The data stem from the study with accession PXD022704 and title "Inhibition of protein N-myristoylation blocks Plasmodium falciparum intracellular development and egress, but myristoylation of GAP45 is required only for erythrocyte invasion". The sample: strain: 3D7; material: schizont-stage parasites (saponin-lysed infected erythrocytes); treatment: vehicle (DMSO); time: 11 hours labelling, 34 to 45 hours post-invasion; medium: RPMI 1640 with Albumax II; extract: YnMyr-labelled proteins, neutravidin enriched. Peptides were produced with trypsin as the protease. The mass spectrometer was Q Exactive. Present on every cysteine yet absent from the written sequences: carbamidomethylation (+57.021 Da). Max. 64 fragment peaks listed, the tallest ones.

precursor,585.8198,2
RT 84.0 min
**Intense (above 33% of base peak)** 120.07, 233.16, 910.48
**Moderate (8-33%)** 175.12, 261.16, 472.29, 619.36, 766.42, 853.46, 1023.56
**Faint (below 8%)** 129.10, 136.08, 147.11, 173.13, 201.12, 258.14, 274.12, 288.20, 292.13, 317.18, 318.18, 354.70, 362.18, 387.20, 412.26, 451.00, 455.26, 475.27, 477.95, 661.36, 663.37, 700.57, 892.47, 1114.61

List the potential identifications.
FLGSFFPSLR (prob. 99%)

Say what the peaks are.
173.13,SL-CO internal
175.12,y1
201.12,SL internal
233.16,a2
261.16,b2
274.12,GSF-H2O internal
288.20,y2
292.13,GSF internal
318.18,b3
387.20,b4-H2O
455.26,y4-NH3
472.29,y4
619.36,y5
766.42,y6
853.46,y7
892.47,y8-H2O
910.48,y8
1023.56,y9

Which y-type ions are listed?
y1, y2, y4, y5, y6, y7, y8 and y9.

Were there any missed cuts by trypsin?
Missed cleavages: none.

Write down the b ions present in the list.
b2 and b3.